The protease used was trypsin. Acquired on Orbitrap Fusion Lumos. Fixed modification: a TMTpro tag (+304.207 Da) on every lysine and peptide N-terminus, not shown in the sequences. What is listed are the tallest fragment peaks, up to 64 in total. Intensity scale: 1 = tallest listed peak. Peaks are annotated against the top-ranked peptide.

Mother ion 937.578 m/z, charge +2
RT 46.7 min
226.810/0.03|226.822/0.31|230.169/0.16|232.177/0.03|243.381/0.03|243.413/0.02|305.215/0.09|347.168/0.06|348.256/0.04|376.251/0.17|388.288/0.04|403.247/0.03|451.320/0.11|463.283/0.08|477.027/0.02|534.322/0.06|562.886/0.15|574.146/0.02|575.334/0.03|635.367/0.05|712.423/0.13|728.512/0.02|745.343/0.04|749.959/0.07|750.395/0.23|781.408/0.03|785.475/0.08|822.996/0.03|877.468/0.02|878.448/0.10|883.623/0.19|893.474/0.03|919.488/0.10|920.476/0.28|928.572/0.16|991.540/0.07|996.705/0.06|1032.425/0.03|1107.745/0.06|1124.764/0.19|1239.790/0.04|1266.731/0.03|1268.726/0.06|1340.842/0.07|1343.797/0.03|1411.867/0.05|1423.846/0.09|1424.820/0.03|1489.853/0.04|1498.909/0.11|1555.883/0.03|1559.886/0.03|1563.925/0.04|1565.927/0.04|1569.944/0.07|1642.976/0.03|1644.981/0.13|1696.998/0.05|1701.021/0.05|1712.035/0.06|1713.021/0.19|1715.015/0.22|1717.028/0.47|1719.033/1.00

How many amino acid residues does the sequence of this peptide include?
9 residues long.

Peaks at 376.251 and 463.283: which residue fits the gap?
Delta = 87.032; match: serine (S) (residue mass 87.032).

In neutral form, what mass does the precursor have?
Multiplying (m/z − 1.00728) by 2 gives a neutral mass of 1873.141 Da.

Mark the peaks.
451.320 (y1 +K), 883.623 (y2 +K), 996.705 (y3 +L), 1124.764 (y4 +Q), 562.886 (y4 2+), 1239.790 (y5 +D), 1340.842 (y6 +T), 1411.867 (y7 +A), 1498.909 (y8 +S), 749.959 (y8 2+), 376.251 (b1 +A), 463.283 (b2 +S), 534.322 (b3 +A), 635.367 (b4 +T), 750.395 (b5 +D), 878.448 (b6 +Q), 991.540 (b7 +L), 1423.846 (b8 +K), 712.423 (b8 2+), 1107.745 (y4-NH3), 348.256 (a1), 928.572 (parent-H2O 2+), 305.215 (intact tag)

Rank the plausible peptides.
1) ASATDQLKK, high